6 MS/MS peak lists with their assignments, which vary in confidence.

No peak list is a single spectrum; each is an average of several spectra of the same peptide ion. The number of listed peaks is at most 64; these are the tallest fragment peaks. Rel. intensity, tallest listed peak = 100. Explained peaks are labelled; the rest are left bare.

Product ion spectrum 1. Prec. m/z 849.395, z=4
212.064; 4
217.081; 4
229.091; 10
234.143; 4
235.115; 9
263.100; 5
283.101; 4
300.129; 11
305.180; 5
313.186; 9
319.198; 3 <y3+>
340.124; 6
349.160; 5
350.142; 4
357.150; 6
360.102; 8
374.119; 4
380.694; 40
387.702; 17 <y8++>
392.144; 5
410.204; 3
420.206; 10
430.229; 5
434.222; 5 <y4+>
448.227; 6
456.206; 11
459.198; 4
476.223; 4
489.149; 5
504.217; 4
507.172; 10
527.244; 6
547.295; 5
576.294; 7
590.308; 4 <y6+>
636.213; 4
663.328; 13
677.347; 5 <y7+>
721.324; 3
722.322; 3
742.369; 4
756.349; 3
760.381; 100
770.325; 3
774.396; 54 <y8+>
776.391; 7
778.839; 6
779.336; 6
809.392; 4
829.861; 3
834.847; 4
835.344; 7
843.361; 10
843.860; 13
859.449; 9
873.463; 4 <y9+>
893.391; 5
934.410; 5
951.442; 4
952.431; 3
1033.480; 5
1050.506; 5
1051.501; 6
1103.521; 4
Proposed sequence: AGDTITFKN(+0.98)N(+0.98)AGFPHN(+0.98)VVFDEDEVPSGVDATK
Confidence: 0.60

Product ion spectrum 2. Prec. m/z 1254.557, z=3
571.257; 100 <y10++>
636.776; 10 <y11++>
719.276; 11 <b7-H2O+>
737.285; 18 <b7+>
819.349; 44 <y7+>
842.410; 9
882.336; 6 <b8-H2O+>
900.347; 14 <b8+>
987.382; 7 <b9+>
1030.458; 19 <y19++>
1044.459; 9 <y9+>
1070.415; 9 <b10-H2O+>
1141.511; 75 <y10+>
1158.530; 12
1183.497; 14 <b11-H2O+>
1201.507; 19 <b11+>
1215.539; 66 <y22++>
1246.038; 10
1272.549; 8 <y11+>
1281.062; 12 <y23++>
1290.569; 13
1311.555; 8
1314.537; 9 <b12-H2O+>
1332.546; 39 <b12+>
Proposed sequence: AMSC(+57.02)STVYSTLMPC(+57.02)LPFVQMGGAMPPQPC(+57.02)C(+57.02)GGIR
Confidence: 0.90
Stretches of unproven order: A1-V7, T10-L11, P13-L15, P16-A23, P26-Q27, P28-R34

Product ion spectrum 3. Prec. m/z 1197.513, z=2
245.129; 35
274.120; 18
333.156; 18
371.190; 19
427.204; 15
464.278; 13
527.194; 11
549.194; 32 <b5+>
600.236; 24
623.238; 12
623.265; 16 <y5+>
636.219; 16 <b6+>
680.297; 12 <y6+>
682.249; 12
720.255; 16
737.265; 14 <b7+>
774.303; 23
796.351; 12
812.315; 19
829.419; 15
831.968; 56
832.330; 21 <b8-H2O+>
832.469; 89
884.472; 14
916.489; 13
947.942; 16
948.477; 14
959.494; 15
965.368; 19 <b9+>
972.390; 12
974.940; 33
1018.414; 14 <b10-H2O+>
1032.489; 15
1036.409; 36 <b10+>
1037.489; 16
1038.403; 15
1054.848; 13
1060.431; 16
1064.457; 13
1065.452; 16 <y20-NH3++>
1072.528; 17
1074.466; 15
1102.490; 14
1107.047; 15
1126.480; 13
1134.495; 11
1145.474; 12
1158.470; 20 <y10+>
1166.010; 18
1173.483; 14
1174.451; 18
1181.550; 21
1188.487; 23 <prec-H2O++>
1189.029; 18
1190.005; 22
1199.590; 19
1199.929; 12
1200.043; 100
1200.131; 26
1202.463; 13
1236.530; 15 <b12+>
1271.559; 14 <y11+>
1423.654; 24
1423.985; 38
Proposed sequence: C(+57.02)SDVSSTIDASLTM(+15.99)VMGDDM(+15.99)VK
Confidence: 0.55
Competing matches: C(+57.02)SDVSSTIDASLTMVM(+15.99)GDDM(+15.99)VK (0.35)
The doubt is over which residue is modified.
Taxon: Zea mays

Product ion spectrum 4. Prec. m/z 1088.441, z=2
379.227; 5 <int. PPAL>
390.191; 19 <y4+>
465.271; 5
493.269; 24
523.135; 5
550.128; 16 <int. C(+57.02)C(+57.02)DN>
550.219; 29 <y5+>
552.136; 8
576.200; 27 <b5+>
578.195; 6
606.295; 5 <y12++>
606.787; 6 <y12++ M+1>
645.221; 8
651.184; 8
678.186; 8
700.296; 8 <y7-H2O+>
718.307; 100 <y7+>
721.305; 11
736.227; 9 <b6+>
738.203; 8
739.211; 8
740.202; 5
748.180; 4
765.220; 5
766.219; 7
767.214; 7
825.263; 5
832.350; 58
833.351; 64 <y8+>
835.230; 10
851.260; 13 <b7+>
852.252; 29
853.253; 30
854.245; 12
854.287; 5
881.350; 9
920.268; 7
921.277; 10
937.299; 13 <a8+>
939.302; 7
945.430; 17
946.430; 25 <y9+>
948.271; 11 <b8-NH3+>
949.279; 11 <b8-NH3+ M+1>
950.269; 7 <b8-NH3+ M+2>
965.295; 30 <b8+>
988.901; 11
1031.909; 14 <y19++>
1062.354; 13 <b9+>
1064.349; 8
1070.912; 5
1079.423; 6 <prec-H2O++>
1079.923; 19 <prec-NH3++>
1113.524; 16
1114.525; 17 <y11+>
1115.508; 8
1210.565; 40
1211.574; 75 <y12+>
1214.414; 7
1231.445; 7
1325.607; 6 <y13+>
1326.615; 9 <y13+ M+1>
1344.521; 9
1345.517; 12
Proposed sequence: (+42.01)-ASSQC(+57.02)C(+57.02)DNPPALN(+0.98)PAC(+57.02)GEGK
Confidence: 0.80
Competing matches: (+42.01)-ASSQC(+57.02)C(+57.02)DN(+0.98)PPALNPAC(+57.02)GEGK (0.20)
The doubt is over which residue is modified.

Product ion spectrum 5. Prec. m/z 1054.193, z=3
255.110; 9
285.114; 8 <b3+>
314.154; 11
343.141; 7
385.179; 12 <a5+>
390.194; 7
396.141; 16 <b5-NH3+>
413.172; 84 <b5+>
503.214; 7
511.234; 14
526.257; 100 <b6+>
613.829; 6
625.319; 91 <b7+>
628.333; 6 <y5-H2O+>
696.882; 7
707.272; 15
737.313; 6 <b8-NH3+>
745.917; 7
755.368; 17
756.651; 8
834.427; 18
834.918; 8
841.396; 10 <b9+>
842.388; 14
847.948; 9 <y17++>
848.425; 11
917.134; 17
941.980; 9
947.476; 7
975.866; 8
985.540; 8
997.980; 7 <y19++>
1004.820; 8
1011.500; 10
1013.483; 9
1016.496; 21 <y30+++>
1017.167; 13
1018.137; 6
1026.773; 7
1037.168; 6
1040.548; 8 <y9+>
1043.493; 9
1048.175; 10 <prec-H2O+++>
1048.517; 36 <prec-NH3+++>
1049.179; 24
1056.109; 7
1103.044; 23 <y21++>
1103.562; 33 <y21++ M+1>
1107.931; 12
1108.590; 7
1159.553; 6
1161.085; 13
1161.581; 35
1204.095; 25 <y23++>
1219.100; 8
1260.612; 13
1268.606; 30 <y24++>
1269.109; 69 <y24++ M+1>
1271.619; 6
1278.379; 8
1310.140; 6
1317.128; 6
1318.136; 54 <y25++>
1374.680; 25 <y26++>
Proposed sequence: (+42.01)-AGNGAIVESDPLNWGAAAAELAGSHLDEVKR
Confidence: 0.90
Taxon: Zea mays; Stretches of unproven order: G2-N3, G4-A5, P11-L12, N13-W14, G15-A22, G23-R31

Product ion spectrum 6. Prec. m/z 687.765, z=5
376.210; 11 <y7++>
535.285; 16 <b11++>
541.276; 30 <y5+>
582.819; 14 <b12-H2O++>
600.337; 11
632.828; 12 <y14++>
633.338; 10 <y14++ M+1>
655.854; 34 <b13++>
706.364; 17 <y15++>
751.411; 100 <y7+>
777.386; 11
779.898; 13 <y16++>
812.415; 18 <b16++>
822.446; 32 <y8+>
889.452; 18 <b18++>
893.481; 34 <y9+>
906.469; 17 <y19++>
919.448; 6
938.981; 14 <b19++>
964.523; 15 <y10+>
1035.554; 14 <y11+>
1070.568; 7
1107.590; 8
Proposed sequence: APTPRPPPPASLQPESPGVFFSAAAAAAPLGTAHR
Confidence: 0.90
Stretches of unproven order: A1-S11, L12-Q13, P14-S16, P17-G18, S22-A24, P29-L30, G31-R35

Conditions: Organism of origin: Zea mays. Peptides were fragmented with CID.